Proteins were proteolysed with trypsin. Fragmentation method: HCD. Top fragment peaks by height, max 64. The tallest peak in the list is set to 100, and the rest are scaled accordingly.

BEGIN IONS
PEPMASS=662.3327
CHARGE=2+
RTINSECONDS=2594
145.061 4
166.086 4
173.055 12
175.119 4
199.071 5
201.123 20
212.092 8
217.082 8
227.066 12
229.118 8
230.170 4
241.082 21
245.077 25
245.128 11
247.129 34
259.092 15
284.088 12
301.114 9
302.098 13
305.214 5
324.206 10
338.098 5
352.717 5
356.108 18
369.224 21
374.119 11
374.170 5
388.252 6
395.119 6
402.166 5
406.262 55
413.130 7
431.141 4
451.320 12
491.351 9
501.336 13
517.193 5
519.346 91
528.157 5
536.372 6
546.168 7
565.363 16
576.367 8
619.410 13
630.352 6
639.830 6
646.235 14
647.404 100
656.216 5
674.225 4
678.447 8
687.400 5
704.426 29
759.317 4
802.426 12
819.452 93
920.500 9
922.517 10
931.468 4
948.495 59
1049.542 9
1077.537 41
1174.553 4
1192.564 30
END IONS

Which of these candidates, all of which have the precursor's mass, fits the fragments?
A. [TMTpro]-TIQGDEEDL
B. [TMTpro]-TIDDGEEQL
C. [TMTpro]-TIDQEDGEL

Selected: A, [TMTpro]-TIQGDEEDL. Matched b and y ion counts: 9 for A, 3 for B and 3 for C.

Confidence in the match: 99%
Annotation:
- 647.404: b3
- 819.452: b5
- 519.346: b2
- 948.495: b6
- 406.262: b1
- 1077.537: b7
- 247.129: y2
- 1192.564: b8
- 704.426: b4
- 245.077: int(DE)
- 241.082: int(EE-18)
- 356.108: int(DEE-18)
- 259.092: int(EE)
- 619.410: a3
- 501.336: b2-18
- 302.098: int(GDE)
- 802.426: b5-17
- 173.055: int(GD)
- 284.088: int(GDE-18)
- 227.066: int(DE-18)
- 374.119: int(DEE)
- 491.351: a2
- 920.500: a6
- 301.114: int(QGD)
- 1049.542: a7
- 229.118: y2-18
- 217.082: int(DE-28)
- 305.214: whole tag
- 687.400: b4-17
- 145.061: int(GD-28)
- 431.141: int(GDEE)
- 931.468: b6-17
- 1174.553: b8-18